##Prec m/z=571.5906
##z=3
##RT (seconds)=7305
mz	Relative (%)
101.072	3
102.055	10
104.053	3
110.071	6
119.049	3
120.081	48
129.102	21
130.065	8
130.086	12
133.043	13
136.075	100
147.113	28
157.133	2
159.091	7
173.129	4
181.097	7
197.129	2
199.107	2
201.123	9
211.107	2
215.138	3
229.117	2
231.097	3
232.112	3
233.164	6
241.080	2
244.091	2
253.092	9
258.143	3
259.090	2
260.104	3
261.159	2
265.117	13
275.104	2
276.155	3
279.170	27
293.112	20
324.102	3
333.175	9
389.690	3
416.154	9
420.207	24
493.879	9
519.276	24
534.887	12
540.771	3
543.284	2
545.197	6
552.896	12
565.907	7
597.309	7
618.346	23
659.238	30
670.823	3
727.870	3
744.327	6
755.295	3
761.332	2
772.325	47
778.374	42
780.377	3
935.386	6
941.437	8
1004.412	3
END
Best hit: DHYENLYC(+57.02)VVSGEK
Reliability: confident, 99%
Modified residues: carbamidomethylation on C8
Elemental formula: C74H109N19O26S
Cleavages seen: 12 of 13
Protein: Bifunctional peptidase and (3S)-lysyl hydroxylase JMJD7 (JMJD7, P0C870)
Neutral mass: 1711.750 Da
Assigned peaks: 147.113 [y1], 276.155 [y2], 333.175 [y3], 420.207 [y4], 519.276 [y5], 618.346 [y6], 778.374 [y7], 389.690 [y7²⁺], 941.437 [y8], 253.092 [b2], 416.154 [b3], 545.197 [b4], 659.238 [b5], 772.325 [b6], 935.386 [b7], 129.102 [y1-H2O], 130.086 [y1-NH3], 258.143 [y2-H2O], 755.295 [b6-NH3], 744.327 [a6], 565.907 [prec-NH3³⁺], 232.112 [int C(+57.02)V-CO], 244.091 [int EN], 260.104 [int C(+57.02)V], 265.117 [int YE-CO], 275.104 [int YE-H2O], 293.112 [int YE], 324.102 [int YC(+57.02)], 102.055 [immonium E], 110.071 [immonium H], 133.043 [immonium C(cam)], 136.075 [immonium Y]

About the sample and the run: Species of origin: Homo sapiens. The sample: material: colorectal tissue, microdissected cells (FFPE); clinical group: normal mucosa. The peptides come from proteins digested with trypsin. Peptides were fragmented with HCD.